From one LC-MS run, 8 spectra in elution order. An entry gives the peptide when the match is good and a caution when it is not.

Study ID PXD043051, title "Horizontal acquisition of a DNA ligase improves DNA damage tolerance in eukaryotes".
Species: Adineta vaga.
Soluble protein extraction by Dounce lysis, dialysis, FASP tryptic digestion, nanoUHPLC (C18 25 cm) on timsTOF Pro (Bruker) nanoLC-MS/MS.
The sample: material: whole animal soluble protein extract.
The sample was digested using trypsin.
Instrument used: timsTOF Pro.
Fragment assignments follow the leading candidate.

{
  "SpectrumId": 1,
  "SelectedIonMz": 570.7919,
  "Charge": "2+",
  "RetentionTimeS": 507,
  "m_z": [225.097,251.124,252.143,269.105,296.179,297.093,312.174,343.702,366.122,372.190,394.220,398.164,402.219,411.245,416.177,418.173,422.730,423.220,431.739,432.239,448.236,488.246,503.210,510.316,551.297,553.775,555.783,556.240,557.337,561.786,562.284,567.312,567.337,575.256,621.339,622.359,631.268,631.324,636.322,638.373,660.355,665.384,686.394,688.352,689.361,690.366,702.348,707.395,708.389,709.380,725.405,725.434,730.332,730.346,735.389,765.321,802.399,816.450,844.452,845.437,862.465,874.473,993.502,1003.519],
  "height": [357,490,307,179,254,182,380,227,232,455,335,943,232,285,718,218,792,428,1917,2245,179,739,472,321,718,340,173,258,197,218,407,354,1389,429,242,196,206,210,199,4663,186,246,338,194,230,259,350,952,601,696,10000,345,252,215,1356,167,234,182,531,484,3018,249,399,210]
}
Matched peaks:
725.405: y(7)
638.373: y(6)
862.465: y(8)
431.739: y(8)(2+)
567.337: y(5)
707.395: y(7)-H2O
398.164: b(3)-H2O
422.730: y(8)-H2O(2+)
488.246: y(9)-H2O(2+)
416.177: b(3)
708.389: y(7)-NH3
844.452: y(8)-H2O
251.124: a(2)
845.437: y(8)-NH3
503.210: b(4)
423.220: y(8)-NH3(2+)
562.284: parent-NH3(2+)
993.502: y(9)
312.174: y(2)
225.097: int HS
394.220: y(3)-NH3
510.316: y(4)
411.245: y(3)
556.240: b(5)-H2O
730.332: b(7)
621.339: y(6)-NH3
561.786: parent-H2O(2+)
631.268: b(6)
269.105: int MH
Possible sequences:
1) FMHSAGVVHR, 75%

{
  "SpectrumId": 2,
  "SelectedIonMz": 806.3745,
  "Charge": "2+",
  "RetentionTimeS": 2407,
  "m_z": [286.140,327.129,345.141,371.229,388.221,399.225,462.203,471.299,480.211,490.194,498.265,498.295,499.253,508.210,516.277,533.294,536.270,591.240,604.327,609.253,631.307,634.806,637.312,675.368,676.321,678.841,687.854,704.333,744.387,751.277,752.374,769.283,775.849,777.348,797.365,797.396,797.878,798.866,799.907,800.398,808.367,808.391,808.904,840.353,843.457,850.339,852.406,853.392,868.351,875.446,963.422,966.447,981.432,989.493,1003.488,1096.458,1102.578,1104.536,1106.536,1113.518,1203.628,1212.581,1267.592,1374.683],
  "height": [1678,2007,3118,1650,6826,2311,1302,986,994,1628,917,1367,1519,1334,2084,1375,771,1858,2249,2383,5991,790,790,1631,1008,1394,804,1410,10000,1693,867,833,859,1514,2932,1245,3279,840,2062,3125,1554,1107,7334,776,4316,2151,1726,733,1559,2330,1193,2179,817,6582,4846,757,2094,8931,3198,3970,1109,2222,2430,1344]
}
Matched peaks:
744.387: y(7)
1104.536: y(10)
388.221: y(4)
631.307: y(6)
1003.488: y(9)
843.457: y(8)
345.141: b(4)
797.365: parent-H2O(2+)
1267.592: y(11)
609.253: b(6)
850.339: b(8)-H2O
516.277: y(5)
327.129: b(4)-H2O
591.240: b(6)-H2O
751.277: b(7)-H2O
490.194: b(5)-H2O
868.351: b(8)
499.253: y(5)-NH3
704.333: y(13)-H2O(2+)
508.210: b(5)
963.422: b(9)-H2O
676.321: y(12)-NH3(2+)
480.211: a(5)
769.283: b(7)
981.432: b(9)
840.353: a(8)
1096.458: b(10)
Possible sequences:
1) DAGTYTC[Carbamidomethyl]VIDQP[Oxidation]AGK, 70%

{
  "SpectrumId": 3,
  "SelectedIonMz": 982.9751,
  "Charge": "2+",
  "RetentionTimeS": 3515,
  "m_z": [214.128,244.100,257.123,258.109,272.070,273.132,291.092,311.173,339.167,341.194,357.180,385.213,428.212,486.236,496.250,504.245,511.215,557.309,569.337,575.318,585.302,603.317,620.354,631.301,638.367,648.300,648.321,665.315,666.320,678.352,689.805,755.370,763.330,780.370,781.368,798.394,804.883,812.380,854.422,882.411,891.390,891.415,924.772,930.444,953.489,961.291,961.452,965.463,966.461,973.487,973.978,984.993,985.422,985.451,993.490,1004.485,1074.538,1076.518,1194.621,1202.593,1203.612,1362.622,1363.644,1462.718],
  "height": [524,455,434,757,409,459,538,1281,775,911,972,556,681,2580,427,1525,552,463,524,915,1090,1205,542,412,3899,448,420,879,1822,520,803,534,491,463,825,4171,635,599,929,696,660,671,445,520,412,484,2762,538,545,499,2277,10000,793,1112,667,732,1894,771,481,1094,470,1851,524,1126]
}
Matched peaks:
798.394: y(7)
638.367: y(6)
961.452: y(8)
486.236: b(4)-H2O
973.978: parent-H2O(2+)
1074.538: y(9)
1362.622: y(11)
504.245: b(4)
603.317: b(5)
1202.593: y(10)
585.302: b(5)-H2O
357.180: b(3)
854.422: y(14)(2+)
575.318: a(5)
341.194: y(3)
781.368: y(7)-NH3
339.167: b(3)-H2O
258.109: b(2)
1004.485: b(8)
891.415: b(7)
804.883: y(13)(2+)
763.330: b(6)
Possible sequences:
1) EQVFVC[Carbamidomethyl]QLYC[Carbamidomethyl]P[Oxidation]LAGHK, 70%

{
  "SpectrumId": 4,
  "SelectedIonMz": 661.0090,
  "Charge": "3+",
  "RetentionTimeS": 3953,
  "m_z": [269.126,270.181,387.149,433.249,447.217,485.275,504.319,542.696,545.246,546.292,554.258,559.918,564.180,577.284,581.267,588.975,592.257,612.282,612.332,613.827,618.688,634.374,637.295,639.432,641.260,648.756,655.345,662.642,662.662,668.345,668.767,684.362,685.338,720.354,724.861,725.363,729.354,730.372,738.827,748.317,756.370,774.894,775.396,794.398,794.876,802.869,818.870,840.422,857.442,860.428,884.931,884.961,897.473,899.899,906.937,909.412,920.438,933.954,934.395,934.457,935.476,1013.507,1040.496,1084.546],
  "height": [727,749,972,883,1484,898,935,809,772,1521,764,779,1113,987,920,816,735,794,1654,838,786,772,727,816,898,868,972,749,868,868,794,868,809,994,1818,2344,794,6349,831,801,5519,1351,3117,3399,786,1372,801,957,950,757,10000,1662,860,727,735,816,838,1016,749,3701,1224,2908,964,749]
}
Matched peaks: none
Possible sequences: none found

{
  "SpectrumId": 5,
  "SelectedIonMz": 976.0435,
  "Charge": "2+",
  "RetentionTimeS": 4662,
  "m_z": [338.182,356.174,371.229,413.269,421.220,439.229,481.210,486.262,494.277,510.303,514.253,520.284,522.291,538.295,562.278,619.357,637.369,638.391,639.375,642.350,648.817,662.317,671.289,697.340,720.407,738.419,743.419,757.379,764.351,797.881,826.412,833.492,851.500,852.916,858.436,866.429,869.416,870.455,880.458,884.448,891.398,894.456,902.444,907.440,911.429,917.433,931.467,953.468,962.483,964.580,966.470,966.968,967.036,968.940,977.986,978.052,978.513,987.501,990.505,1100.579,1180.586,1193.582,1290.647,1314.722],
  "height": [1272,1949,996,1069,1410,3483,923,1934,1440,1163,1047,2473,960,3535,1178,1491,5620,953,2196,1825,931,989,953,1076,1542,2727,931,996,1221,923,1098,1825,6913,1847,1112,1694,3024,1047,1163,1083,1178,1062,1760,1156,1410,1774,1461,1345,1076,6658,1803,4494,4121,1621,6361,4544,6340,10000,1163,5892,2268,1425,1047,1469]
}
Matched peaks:
987.501: y(9)
851.500: b(8)
964.580: b(9)
1100.579: y(10)
637.369: b(6)
967.036: parent-H2O(2+)
538.295: b(5)
439.229: b(4)
738.419: b(7)
520.284: b(5)-H2O
833.492: b(8)-H2O
720.407: b(7)-H2O
619.357: b(6)-H2O
1314.722: y(12)
421.220: b(4)-H2O
338.182: b(3)
510.303: a(5)
638.391: b(12)(2+)
Possible sequences:
1) HSLTVVTLLPTLD[Methyl]DEGVK, 15%
2) HSLTVVTLLPTLDD[Methyl]EGVK, 15%
3) HSLTVVTLLPTLDDE[Methyl]GVK, 10%
Localization is not certain.

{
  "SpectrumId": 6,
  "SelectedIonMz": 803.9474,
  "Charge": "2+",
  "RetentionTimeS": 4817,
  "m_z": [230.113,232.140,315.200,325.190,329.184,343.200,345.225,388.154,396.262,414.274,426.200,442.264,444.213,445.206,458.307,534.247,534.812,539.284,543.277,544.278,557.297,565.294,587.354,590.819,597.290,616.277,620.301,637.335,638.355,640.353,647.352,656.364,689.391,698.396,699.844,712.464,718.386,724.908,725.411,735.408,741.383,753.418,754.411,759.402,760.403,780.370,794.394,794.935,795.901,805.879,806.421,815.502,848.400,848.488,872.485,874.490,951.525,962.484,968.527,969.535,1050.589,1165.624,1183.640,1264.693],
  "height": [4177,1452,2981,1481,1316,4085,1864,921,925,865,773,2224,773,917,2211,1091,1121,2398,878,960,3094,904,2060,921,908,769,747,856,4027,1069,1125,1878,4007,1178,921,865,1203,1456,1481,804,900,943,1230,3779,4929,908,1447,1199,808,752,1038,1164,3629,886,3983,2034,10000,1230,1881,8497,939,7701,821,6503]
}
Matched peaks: none
Possible sequences: no peptide assigned

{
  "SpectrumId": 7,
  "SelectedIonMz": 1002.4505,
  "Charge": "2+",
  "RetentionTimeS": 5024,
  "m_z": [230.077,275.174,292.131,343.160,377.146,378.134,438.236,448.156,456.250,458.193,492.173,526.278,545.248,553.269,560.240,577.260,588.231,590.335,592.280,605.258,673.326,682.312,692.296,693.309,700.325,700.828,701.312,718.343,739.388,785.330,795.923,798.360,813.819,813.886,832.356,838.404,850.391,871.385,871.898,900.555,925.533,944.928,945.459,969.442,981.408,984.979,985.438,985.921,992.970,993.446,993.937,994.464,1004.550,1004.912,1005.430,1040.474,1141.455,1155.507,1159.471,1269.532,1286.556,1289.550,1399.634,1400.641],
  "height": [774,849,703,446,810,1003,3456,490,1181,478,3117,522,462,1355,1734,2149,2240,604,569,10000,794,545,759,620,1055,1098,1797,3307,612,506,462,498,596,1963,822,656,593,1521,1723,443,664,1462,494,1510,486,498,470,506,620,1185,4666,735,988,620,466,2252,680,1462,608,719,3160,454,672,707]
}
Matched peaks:
605.258: b(5)
993.937: parent-NH3(2+)
718.343: b(6)
1286.556: y(10)
492.173: b(4)
1040.474: y(8)
588.231: b(5)-NH3
577.260: a(5)
813.886: y(13)(2+)
701.312: b(6)-NH3
871.385: y(14)(2+)
969.442: y(7)
944.928: y(15)(2+)
1155.507: y(9)
993.446: parent-H2O(2+)
700.828: y(11)(2+) 13C
700.325: y(11)(2+)
378.134: b(3)
275.174: y(2)
832.356: b(7)-NH3
377.146: int FDN
230.077: int DN
1269.532: y(10)-NH3
1400.641: y(11) 13C
1399.634: y(11)
343.160: int DNL
Possible sequences:
1) DFDNLIMDAM[Oxidation]RD[Methyl]DFQK, 35%
2) DFDNLIMDAM[Oxidation]RDD[Methyl]FQK, 35%
3) DFDNLIMDAM[Oxidation]R[Methyl]DDFQK, 20%
Localization is not certain.

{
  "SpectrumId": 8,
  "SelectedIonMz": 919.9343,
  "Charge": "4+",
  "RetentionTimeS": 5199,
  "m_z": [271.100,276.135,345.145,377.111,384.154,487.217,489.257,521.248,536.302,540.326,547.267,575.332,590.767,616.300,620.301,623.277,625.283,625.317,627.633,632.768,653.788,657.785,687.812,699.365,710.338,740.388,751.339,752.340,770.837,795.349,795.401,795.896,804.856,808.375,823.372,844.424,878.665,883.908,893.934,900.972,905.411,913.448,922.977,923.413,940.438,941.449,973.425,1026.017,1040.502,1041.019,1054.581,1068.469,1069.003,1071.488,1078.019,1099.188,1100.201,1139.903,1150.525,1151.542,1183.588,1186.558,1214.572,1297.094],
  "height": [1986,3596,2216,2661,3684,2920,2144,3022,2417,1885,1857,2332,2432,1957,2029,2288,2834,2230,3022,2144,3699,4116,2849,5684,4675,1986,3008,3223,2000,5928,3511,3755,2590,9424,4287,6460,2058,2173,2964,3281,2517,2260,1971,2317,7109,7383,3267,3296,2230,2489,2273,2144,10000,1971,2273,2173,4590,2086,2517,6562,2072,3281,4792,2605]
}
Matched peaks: none
Possible sequences: unassigned